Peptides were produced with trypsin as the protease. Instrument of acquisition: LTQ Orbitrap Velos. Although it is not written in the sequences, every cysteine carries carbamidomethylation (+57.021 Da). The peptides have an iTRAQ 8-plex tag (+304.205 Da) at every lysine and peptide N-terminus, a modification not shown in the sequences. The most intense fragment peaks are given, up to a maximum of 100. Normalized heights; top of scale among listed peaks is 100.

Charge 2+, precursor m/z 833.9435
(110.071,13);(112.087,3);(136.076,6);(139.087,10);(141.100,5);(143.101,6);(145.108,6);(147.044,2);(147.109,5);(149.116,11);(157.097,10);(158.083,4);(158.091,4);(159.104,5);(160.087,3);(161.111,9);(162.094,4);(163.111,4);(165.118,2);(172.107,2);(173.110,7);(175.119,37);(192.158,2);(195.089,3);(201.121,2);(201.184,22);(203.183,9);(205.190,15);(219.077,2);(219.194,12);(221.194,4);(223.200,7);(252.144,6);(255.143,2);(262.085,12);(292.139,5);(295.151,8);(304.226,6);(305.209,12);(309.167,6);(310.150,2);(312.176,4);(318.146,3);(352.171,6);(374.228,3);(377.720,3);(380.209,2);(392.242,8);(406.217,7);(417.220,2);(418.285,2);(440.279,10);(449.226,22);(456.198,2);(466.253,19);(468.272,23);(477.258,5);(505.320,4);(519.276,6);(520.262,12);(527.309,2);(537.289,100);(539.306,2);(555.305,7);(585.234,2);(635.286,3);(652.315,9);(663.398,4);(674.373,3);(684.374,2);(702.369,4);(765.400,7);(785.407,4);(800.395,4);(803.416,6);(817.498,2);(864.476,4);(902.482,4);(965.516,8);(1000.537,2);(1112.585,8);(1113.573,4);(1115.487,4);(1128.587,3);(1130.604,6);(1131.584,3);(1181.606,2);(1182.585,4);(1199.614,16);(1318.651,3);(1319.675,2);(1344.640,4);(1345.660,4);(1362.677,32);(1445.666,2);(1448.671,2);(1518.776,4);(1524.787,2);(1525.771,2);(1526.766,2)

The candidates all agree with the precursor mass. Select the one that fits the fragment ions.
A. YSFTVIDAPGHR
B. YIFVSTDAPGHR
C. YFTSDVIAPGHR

Answer: A (YSFTVIDAPGHR).

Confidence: firm, 99%
Matched peaks:
175.12 → y1
312.18 → y2
466.25 → y4
537.29 → y5
652.32 → y6
765.40 → y7
864.48 → y8
965.52 → y9
1112.59 → y10
1199.61 → y11
468.27 → b1
555.31 → b2
702.37 → b3
803.42 → b4
902.48 → b5
1130.60 → b7
158.09 → y1-17
295.15 → y2-17
352.17 → y3-17
449.23 → y4-17
520.26 → y5-17
635.29 → y6-17
318.15 → y6-17^2+
1181.61 → y11-18
1182.59 → y11-17
684.37 → b3-18
785.41 → b4-18
440.28 → a1
527.31 → a2
674.37 → a3
195.09 → internal GH
201.12 → internal TV
292.14 → internal PGH
110.07 → imm H
112.09 → imm R-17
136.08 → imm Y